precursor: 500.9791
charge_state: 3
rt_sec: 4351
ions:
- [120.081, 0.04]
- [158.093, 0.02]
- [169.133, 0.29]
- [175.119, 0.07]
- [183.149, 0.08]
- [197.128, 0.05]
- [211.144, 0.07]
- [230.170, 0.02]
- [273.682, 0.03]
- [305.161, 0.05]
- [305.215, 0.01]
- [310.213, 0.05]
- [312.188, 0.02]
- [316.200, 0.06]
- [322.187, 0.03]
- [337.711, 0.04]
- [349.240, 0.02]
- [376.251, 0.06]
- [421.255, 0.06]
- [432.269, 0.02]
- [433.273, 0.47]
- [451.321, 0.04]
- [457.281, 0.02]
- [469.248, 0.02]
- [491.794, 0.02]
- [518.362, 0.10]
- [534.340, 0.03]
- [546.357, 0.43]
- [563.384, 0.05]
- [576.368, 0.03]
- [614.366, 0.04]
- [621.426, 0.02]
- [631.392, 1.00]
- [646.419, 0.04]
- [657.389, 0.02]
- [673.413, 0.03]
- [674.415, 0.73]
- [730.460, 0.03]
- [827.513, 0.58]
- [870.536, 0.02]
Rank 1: [+304.2071]-AGLQPVPIVFR
Probability correct: 0.99
Precursor error: +0.4 ppm
Intensity explained: 93%
From protein: Pyruvate dehydrogenase E1 component subunit beta, mitochondrial (Pdhb, Q9D051)
Location: 135-145
Observed mass: 1499.915 Da
Termini: one end was not made by the enzyme
Ions assigned: immonium F = 120.081 | y1-NH3+ = 158.093 | int. PV-CO = 169.133 | y1+ = 175.119 | int. PI-CO = 183.149 | int. PV = 197.128 | int. PI = 211.144 | y2-NH3+ = 305.161 | whole tag = 305.215 | int. VPI = 310.213 | y5++ = 316.200 | y2+ = 322.187 | b1+ = 376.251 | y3+ = 421.255 | b2+ = 433.273 | int. PIVF = 457.281 | a3+ = 518.362 | y4+ = 534.340 | b3+ = 546.357 | y5-NH3+ = 614.366 | y5+ = 631.392 | a4+ = 646.419 | b4-NH3+ = 657.389 | b4+ = 674.415 | y6+ = 730.460 | y7+ = 827.513 | b6+ = 870.536

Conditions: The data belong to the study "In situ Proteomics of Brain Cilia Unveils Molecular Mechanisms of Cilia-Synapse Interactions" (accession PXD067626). Derived from Mus musculus. Conditions of this sample: extract: streptavidin-enriched biotinylated proteins; fraction: fraction 11. Digestion: trypsin. Fragmentation | HCD.